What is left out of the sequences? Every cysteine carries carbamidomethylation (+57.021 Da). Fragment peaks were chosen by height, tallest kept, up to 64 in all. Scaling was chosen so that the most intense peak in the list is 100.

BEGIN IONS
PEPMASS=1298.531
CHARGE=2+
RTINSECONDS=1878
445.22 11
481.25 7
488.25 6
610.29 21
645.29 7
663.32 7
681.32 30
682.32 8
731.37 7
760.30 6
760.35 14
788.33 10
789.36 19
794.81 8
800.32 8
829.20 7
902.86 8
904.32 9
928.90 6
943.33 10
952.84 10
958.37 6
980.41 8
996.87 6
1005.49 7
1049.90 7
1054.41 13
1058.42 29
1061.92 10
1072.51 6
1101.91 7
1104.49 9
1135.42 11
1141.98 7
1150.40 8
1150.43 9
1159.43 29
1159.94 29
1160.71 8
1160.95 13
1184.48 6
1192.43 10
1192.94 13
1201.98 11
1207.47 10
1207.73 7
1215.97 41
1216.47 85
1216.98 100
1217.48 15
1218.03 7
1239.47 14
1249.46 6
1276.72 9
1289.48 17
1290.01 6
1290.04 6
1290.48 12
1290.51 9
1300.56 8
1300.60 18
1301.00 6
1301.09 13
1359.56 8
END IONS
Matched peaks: b21++ (1216.47), y6 (681.32), b20++ (1159.43), b18++ (1058.42), y5 (610.29), p-H2O++ (1289.48), y11 (1239.47), a6 (760.35), y9 (1054.41), y20++ (1192.94), y19++ (1135.42), b6 (788.33), y6 iso1 (682.32), y4 (481.25), y6-H2O (663.32), b4 (488.25)
Top candidate: VLDCHYPEDEVGQEDEAESDIF, firm
PTMs: only the fixed ones | Protein: Complement component 1 Q subcomponent-binding protein, mitochondrial (C1QBP, Q07021) | Location: 183-204 | Stretches of unproven order: V1-L2, H5-Y6, P7-V11, G12-Q13, E14-E16, S19-D20

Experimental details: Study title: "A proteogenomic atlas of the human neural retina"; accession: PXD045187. Species: Homo sapiens. Conditions of this sample: material: neural retina; clinical group: healthy (no visual impairment). Proteins were proteolysed with chymotrypsin. Note that the instrument was timsTOF Pro 2. Fragments were measured at unit resolution, so match them within 0.5 m/z.